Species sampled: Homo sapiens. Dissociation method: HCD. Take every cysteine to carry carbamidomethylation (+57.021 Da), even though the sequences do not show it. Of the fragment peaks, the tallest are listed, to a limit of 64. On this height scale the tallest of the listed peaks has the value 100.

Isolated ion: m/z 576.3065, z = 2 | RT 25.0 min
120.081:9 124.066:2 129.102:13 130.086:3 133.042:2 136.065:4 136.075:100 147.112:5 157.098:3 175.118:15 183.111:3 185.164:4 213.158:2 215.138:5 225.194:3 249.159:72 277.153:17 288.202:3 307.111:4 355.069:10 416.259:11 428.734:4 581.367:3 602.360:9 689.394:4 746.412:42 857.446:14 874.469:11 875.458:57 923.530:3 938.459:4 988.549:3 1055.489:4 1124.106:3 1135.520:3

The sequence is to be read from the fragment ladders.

The precursor has m/z 576.3065 and charge 2+, which gives a neutral mass of 1150.598 Da.

y series read C-terminus first; origin at water plus a proton (19.018):
y1 175.118: +156.100 = R
y2 288.202: +113.084 = L/I
y3 416.259: +128.057 = Q
y5 602.360: +186.101 = tentatively S + V, order unknown
y6 689.394: +87.034 = S
y7 746.412: +57.018 = G
y8 875.458: +129.046 = perhaps E
y9 988.549: +113.091 = L/I
Last y ion to MH+: 163.06 = Y

So far the sequence reads YL[129.046 Da]GS[186.101 Da]QLR, with masses in place of the unread parts. Each L may be isoleucine.

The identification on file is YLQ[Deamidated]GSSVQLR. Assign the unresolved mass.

The gap of 129.046 is Q[Deamidated], calculated 129.043.
The gap of 186.101 is SV, calculated 186.100.
Total: 1150.598 Da calculated, 1150.598 Da from the precursor.

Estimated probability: 0.99
Ions assigned:
136.075  imm. Y
175.118  y1
249.159  a2
277.153  b2
288.202  y2
416.259  y3
602.360  y5
689.394  y6
746.412  y7
857.446  y8-H2O
875.458  y8
988.549  y9